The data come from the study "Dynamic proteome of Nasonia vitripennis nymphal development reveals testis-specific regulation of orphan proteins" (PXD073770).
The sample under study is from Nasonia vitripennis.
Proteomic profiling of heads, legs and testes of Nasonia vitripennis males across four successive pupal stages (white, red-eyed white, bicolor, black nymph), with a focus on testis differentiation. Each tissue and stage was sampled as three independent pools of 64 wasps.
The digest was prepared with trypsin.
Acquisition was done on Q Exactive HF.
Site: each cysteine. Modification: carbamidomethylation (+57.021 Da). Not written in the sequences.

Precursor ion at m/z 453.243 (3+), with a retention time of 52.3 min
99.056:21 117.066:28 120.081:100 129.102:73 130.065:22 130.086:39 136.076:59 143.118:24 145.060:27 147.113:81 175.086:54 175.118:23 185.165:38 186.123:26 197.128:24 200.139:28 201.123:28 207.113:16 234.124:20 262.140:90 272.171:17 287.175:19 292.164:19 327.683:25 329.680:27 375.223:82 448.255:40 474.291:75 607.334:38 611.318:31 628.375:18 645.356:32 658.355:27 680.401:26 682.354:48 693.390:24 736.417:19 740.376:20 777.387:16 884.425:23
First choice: QIDIEMDIKPR
Estimated confidence: likely, 75%
Competing matches: none
Observed mass: 1356.707 Da
Marked peaks: [(175.118, "y1+"), (272.171, "y2+"), (628.375, "y5+")]